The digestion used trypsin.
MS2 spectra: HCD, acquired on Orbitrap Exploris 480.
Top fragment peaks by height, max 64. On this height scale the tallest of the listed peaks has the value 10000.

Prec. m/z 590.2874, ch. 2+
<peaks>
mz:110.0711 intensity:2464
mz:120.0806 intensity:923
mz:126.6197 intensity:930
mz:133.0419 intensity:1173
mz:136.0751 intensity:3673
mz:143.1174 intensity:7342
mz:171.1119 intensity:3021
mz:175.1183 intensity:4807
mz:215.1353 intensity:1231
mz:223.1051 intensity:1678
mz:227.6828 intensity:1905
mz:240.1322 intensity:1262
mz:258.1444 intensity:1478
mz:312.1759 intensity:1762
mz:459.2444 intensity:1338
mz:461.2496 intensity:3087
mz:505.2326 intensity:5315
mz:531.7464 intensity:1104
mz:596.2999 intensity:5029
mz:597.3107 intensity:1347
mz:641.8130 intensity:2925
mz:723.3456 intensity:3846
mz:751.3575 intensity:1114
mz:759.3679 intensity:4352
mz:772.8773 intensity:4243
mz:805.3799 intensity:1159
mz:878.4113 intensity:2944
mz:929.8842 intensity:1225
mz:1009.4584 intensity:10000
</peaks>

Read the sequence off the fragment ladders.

The neutral mass of the precursor (m/z 590.2874, 2+) is 1178.560 Da.

Series: y; read from: C-terminus; start: water plus a proton (19.018):
y1 175.1183: +156.1005 = R
y2 312.1759: +137.0576 = H
y3 459.2444: +147.0685 = F
y4 596.2999: +137.0555 = H
y5 759.3679: +163.0680 = Y
y7 1009.4584: +250.0905 = possibly S + Y
End of the y ladder to MH+: 170.11 = possibly A + V, or G + L/I

b series from the N-terminal end, starting value H+ (1.007):
b2 171.1119: +170.1046 = possibly A + V, or G + L/I
b3 258.1444: +87.0325 = S

The complement of y 759.3679 lies 163.06 from b 258.1444: Y

From these steps alone: <170.1046>SYYHFHR.

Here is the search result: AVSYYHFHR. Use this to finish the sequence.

170.1046 Da is AV, whose residues add up to 170.106.
The peptide's calculated mass is 1178.562 Da.

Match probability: 99%
Ions assigned: 110.0711 -> immonium H, 120.0806 -> immonium F, 136.0751 -> immonium Y, 143.1174 -> a2, 171.1119 -> b2, 175.1183 -> y1, 240.1322 -> b3-H2O, 258.1444 -> b3, 312.1759 -> y2, 459.2444 -> y3, 505.2326 -> y7(2+), 596.2999 -> y4, 759.3679 -> y5, 1009.4584 -> y7